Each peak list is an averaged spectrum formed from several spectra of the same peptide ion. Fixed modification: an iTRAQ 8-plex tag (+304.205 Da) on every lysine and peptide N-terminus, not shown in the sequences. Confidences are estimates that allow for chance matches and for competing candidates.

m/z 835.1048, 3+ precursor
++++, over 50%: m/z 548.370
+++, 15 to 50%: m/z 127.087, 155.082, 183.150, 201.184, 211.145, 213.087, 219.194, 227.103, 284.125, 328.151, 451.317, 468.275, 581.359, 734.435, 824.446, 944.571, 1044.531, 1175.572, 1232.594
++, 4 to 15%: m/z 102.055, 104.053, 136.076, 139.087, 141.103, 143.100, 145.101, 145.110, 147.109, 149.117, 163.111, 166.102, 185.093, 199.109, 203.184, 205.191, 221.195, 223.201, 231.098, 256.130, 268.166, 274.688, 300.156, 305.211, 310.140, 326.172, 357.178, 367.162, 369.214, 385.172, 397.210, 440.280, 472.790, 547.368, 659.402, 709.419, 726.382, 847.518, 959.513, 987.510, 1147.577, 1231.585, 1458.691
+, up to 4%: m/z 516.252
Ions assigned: 451.32: y1 +K | 548.37: y2 +P | 274.69: y2²⁺ | 734.44: y4 +GE | 847.52: y5 +L | 944.57: y6 +P | 472.79: y6²⁺ | 468.28: b1 +Y | 581.36: b2 +L | 709.42: b3 +Q | 824.45: b4 +D | 987.51: b5 +Y | 1044.53: b6 +G | 1175.57: b7 +M | 1232.59: b8 +G | 1458.69: b10 +PE | 659.40: y3-H2O | 440.28: a1 | 959.51: a5 | 1147.58: a7 | 127.09: GP-CO internal | 155.08: GP internal | 183.15: PL-CO internal | 199.11: TP internal | 211.15: PL internal | 213.09: ET-H2O internal | 227.10: PE internal | 231.10: ET internal | 268.17: PLG internal | 284.13: GPE internal | 300.16: LGE internal | 310.14: PET-H2O internal | 328.15: PET internal | 357.18: LQD internal | 369.21: TPLG internal | 385.17: GPET internal | 397.21: PLGE internal | 102.06: imm(E) | 104.05: imm(M) | 136.08: imm(Y) | 305.21: cleaved tag
Best match: YLQDYGMGPETPLGEPK
How sure: very high, 99%
Modifications: only the fixed ones
Monoisotopic mass: 2502.2926 Da
Backbone bonds with an ion: 14 of 16
Protein match: Fumarate reductase flavoprotein subunit (frdA, P00363)
Taxon: Escherichia coli

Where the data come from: The sample analysed here came from Escherichia coli. Spectra were acquired by HCD fragmentation.